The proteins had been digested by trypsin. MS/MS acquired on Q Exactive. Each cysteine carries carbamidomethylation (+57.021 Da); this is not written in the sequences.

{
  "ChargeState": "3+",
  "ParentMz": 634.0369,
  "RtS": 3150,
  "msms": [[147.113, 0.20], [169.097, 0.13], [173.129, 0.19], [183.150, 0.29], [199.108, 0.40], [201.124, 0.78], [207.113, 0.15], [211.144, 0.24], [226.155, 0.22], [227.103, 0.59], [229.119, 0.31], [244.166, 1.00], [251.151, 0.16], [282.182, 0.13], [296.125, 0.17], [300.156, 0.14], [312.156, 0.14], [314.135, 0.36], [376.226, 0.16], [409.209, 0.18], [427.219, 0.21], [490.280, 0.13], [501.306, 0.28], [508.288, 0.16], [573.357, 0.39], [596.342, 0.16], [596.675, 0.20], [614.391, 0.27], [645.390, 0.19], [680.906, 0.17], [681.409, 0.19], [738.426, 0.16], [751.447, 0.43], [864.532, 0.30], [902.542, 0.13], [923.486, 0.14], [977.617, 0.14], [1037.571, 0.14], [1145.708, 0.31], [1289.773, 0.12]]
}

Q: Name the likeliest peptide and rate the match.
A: LPESLAGSPALLHLGSLPK (very high)

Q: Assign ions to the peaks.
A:
147.113  y1
169.097  internal PA
173.129  internal SL-CO
183.150  a2
199.108  internal PE-CO
201.124  internal SL
211.144  b2
226.155  y2-H2O
227.103  internal PE
244.166  y2
251.151  internal LH
282.182  internal PAL
296.125  internal PES-H2O
314.135  internal PES
376.226  y7 2+
409.209  b4-H2O
427.219  b4
501.306  y5
573.357  y11 2+
596.342  y18 3+
596.675  y18 3+ 13C
614.391  y6
645.390  y13 2+
680.906  y14 2+
681.409  y14 2+ 13C
751.447  y7
864.532  y8
923.486  b10
977.617  y9
1145.708  y11
1289.773  y13